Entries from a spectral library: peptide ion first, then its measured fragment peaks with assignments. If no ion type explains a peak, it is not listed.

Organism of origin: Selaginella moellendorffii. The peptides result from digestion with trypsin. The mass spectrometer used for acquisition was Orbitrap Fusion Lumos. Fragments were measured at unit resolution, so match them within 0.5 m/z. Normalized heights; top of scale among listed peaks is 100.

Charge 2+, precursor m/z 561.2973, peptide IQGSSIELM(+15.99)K
	225.2 <3> "b2-NH3"
	242.3 <10> "b2"
	407.4 <2> "y3"
	496.1 <12> "y9-H2O(2+)"
	505.1 <14> "y9(2+)"
	536.5 <13> "y4"
	537.5 <6> "y4 iso1"
	552.8 <26> "prec-H2O(2+)"
	649.6 <4> "y5"
	718.7 <16> "y6-H2O"
	736.6 <8> "y6"
	737.6 <3> "y6 iso1"
	823.6 <6> "y7"
	824.6 <3> "y7 iso1"
	862.7 <3> "y8-H2O"
	880.7 <100> "y8"
	881.7 <40> "y8 iso1"
	975.7 <2> "b9"
	991.7 <2> "y9-NH3"
	1008.7 <2> "y9"
Reliability: 99%

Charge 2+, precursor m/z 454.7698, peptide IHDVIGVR
	251.2 <29> "b2"
	331.4 <8> "y3"
	348.4 <6> "b3-H2O"
	366.3 <11> "b3"
	398.5 <72> "y7(2+)"
	444.5 <12> "y4"
	445.6 <91> "prec-H2O(2+)"
	465.5 <3> "b4"
	525.5 <4> "y5-H2O"
	543.5 <15> "y5"
	544.5 <4> "y5 iso1"
	578.5 <6> "b5"
	635.6 <3> "b6"
	658.6 <100> "y6"
	659.5 <38> "y6 iso1"
	734.6 <3> "b7"
	795.7 <3> "y7"
Reliability: 99%